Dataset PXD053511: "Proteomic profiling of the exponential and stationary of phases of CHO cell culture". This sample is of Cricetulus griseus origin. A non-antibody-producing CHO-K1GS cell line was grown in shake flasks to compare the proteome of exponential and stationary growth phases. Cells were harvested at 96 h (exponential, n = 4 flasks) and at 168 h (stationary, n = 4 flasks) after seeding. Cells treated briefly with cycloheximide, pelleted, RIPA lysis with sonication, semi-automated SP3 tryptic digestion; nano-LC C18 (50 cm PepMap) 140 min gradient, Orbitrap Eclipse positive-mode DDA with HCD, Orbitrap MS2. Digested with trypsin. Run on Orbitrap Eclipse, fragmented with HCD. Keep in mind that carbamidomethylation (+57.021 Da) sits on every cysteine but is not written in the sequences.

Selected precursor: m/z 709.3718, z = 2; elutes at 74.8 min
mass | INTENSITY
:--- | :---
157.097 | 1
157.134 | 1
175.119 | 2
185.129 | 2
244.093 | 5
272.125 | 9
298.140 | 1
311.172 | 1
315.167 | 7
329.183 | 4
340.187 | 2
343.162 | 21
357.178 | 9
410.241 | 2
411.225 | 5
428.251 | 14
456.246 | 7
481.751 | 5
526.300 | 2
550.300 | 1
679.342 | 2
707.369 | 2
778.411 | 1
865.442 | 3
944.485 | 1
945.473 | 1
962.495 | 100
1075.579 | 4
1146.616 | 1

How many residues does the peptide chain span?
The peptide has 13 residues.

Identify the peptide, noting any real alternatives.
VGDAIPSVEVFER
Match confidence: 0.99

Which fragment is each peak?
{"175.12": "y1 +R", "550.30": "y4 +VFE", "679.34": "y5 +E", "778.41": "y6 +V", "865.44": "y7 +S", "962.50": "y8 +P", "481.75": "y8++", "1075.58": "y9 +I", "1146.62": "y10 +A", "157.10": "b2 +VG", "272.13": "b3 +D", "343.16": "b4 +A", "456.25": "b5 +I", "944.49": "y8-H2O", "945.47": "y8-NH3", "315.17": "a4", "428.25": "a5", "157.13": "int. AI-CO", "185.13": "int. AI", "244.09": "int. GDA", "357.18": "int. GDAI"}

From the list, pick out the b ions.
b2, b3, b4 and b5.

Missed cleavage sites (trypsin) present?
Zero missed sites.